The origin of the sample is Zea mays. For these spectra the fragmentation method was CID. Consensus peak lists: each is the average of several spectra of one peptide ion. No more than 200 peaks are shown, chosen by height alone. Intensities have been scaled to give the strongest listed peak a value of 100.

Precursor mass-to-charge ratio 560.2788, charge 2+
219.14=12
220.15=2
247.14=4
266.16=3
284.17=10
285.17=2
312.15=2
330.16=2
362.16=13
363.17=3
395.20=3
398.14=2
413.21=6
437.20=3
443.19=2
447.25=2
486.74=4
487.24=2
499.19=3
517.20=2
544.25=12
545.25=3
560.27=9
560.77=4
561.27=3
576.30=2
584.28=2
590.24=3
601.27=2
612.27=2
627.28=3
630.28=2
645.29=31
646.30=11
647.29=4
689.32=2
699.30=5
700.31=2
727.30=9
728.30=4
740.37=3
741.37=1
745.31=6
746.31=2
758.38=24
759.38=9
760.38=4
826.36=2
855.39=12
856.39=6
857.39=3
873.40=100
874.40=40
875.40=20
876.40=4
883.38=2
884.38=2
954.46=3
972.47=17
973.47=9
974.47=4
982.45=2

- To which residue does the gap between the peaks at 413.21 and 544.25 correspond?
  Measured gap 131.04 versus residue mass 131.04: a match to methionine (M).

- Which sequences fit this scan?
  FVDLTMEHK (secure)

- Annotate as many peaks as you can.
  219.14 (a(2)), 220.15 (a(2)+i), 247.14 (b(2)), 266.16 (y(2)-H2O), 284.17 (y(2)), 285.17 (y(2)+i), 312.15 (internal DLT-H2O), 330.16 (internal DLT), 362.16 (b(3)), 363.17 (b(3)+i), 395.20 (y(3)-H2O), 398.14 (internal MEH), 413.21 (y(3)), 437.20 (y(7)(2+)), 486.74 (y(8)(2+)), 487.24 (y(8)(2+)+i), 499.19 (internal TMEH), 544.25 (y(4)), 545.25 (y(4)+i), 560.27 (precursor(2+)), 560.77 (precursor(2+)+i), 561.27 (precursor(2+)+2i), 576.30 (b(5)), 627.28 (y(5)-H2O), 645.29 (y(5)), 646.30 (y(5)+i), 647.29 (y(5)+2i), 689.32 (b(6)-H2O), 740.37 (y(6)-H2O), 741.37 (y(6)-H2O+i), 758.38 (y(6)), 759.38 (y(6)+i), 760.38 (y(6)+2i), 855.39 (y(7)-H2O), 856.39 (y(7)-H2O+i), 857.39 (y(7)-H2O+2i), 873.40 (y(7)), 874.40 (y(7)+i), 875.40 (y(7)+2i), 876.40 (y(7)+3i), 954.46 (y(8)-H2O), 972.47 (y(8)), 973.47 (y(8)+i), 974.47 (y(8)+2i)

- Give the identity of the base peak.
  m/z 873.40 is due to y(7), that is, the last 7 residues (DLTMEHK), charge 1+.

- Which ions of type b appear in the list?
  b2, b3 and b5.

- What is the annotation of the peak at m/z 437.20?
  Ion: y(7)(2+). m/z: 437.20. Corresponds to the last 7 residues (DLTMEHK), charge 2+.